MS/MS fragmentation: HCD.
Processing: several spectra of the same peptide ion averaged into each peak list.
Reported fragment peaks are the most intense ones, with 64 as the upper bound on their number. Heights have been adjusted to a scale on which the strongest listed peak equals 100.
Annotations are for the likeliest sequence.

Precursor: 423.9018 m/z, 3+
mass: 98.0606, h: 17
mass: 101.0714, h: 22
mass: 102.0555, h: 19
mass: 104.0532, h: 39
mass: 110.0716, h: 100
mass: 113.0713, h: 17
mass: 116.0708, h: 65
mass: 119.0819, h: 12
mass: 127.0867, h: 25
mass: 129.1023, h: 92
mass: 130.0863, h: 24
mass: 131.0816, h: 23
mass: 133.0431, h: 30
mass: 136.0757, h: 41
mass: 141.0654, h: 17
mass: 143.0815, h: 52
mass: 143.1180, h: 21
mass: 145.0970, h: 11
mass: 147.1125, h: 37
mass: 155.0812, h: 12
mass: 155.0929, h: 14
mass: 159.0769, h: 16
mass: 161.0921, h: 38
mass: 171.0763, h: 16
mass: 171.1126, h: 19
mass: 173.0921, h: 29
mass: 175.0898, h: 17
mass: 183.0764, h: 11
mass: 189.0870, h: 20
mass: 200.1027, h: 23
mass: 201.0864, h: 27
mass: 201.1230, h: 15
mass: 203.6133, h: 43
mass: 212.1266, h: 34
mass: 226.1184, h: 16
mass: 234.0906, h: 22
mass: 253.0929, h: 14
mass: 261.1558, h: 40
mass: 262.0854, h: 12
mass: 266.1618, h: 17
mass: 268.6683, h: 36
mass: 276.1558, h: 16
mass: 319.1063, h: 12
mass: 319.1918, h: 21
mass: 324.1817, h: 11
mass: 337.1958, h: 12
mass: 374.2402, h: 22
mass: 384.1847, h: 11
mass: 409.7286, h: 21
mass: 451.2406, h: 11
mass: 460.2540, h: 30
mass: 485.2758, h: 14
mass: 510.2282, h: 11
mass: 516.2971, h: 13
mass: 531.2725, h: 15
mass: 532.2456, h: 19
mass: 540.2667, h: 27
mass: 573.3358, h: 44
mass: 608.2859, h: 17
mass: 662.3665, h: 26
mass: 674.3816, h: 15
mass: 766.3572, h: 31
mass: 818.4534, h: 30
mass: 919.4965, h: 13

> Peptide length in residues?
Number of residues: 11.

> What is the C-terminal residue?
K = lysine.

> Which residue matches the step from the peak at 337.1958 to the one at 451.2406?
Observed difference: 114.0448. Matching residue: asparagine (N). Residue mass: 114.0429.

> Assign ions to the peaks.
147.1125 y1, 261.1558 y2, 131.0816 y2^2, 374.2402 y3, 573.3358 y5, 674.3816 y6, 266.1618 b2, 337.1958 b3, 451.2406 b4, 129.1023 y1-H2O, 130.0863 y1-NH3, 485.2758 y4-NH3, 319.1918 b3-H2O, 101.0714 imm(Q), 110.0716 imm(H)

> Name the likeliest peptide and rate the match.
HKANL[Dioxidation]TAQINK (almost certain, 99%)

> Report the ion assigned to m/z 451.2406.
m/z 451.2406 is due to b4, that is, the first 4 residues (HKAN), charge 1+.

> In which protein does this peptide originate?
Small ribosomal subunit protein bS20 (rpsT, P0A7U7), residues 75 to 85.